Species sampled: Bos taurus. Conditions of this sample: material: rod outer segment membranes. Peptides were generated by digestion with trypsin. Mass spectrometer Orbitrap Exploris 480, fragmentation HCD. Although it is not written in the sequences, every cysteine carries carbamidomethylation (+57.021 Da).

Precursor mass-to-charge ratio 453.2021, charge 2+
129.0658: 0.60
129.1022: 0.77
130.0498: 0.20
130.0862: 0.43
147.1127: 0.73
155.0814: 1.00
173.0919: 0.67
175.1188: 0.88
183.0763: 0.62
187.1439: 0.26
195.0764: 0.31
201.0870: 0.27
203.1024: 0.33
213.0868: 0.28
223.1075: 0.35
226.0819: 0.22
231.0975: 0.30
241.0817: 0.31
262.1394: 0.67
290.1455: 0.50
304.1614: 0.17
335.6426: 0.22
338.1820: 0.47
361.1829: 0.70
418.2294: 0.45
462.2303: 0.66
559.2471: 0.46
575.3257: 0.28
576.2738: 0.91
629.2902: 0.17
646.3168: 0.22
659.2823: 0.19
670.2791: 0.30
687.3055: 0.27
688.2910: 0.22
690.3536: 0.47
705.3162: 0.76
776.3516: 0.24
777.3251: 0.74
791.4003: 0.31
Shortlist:
1) EAENTGER (prob. 0.99)
Molecular formula: C34H56N12O17 | Monoisotopic mass: 904.3886 Da | Precursor mass error: +1.1 ppm | Intensity explained: 40% | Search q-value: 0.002 | Organism: Bos taurus | Residues the ladder does not order: none
Assigned peaks: 175.1188 (y(1)); 304.1614 (y(2)); 361.1829 (y(3)); 462.2303 (y(4)); 576.2738 (y(5)); 705.3162 (y(6)); 776.3516 (y(7)); 201.0870 (b(2)); 223.1075 (y(4)-NH3++); 559.2471 (y(5)-NH3); 687.3055 (y(6)-H2O); 688.2910 (y(6)-NH3); 183.0763 (b(2)-H2O); 173.0919 (a(2))